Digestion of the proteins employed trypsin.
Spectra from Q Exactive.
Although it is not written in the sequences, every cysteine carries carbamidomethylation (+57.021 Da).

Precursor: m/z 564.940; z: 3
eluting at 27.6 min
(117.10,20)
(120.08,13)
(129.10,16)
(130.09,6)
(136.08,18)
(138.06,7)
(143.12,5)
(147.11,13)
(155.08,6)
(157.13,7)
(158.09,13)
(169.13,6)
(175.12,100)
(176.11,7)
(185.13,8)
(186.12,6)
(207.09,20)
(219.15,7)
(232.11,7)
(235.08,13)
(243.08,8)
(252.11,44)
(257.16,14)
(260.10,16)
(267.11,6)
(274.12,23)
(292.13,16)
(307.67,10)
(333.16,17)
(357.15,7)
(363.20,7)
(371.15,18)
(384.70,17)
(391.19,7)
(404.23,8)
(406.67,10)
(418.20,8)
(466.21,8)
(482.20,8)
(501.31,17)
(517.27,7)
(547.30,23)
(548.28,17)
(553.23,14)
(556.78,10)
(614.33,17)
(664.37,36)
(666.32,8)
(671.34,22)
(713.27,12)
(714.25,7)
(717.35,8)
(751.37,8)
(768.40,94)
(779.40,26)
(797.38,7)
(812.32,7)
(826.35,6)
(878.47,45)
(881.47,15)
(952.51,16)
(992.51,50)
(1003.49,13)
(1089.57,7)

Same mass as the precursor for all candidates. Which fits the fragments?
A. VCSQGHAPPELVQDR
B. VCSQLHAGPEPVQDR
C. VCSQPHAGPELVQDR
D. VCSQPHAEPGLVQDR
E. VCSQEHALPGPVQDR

E, i.e. VCSQEHALPGPVQDR. For the b and y ions, the match counts are 6 for A, 8 for B, 6 for C, 6 for D and 16 for E.

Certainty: 99%
Marked peaks:
- y1-NH3, 158.09
- y1, 175.12
- a2, 232.11
- b2, 260.10
- y5++, 307.67
- b6++, 371.15
- y7++, 384.70
- b7++, 406.67
- y3, 418.20
- int. SQEH, 482.20
- y4, 517.27
- y5, 614.33
- y6, 671.34
- y13++, 717.35
- y7-NH3, 751.37
- y7, 768.40
- y14++, 797.38
- y8, 881.47
- y9, 952.51
- y10, 1089.57